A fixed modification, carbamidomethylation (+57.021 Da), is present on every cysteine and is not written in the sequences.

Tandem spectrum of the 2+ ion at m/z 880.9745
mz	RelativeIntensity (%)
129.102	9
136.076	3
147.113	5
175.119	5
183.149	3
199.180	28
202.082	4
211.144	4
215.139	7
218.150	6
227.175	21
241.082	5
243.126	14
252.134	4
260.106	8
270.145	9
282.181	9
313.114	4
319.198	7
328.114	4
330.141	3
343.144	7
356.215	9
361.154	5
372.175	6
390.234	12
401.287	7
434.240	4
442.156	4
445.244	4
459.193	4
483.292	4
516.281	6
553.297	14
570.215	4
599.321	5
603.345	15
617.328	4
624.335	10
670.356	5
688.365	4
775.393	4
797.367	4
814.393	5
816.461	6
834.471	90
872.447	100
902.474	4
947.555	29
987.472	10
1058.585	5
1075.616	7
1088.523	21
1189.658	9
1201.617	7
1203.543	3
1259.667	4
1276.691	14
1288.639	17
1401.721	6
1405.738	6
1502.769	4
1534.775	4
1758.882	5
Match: ILEESNQLPLAYATAK
Assignment confidence: 0.99
Next best: -
Error: -0.7 ppm
Explained intensity: 53%
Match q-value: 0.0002
Source protein: Coatomer subunit alpha (LOC112288608, A0A2K1JUI4)
Residues: 750-765
Observed mass: 1759.934 Da
Order taken from the database: P9-L10
Matched peaks: 147.113 y1 | 218.150 y2 | 319.198 y3 | 390.234 y4 | 553.297 y5 | 624.335 y6 | 834.471 y8 | 947.555 y9 | 1075.616 y10 | 1189.658 y11 | 1276.691 y12 | 1405.738 y13 | 1534.775 y14 | 227.175 b2 | 356.215 b3 | 814.393 b7 | 129.102 y1-H2O | 816.461 y8-H2O | 1058.585 y10-NH3 | 1259.667 y12-NH3 | 797.367 b7-NH3 | 199.180 a2 | 183.149 LP-CO internal | 202.082 SN internal | 211.144 LP internal | 282.181 PLA internal | 330.141 SNQ internal | 372.175 LEE internal | 445.244 PLAY internal | 516.281 PLAYA internal | 617.328 PLAYAT internal | 136.076 immonium Y

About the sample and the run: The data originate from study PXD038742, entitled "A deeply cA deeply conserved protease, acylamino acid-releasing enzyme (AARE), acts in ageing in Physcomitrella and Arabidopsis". Experimental condition: organism: Physcomitrella patens. For digestion, trypsin was used. Mass spectrometer used: Q Exactive.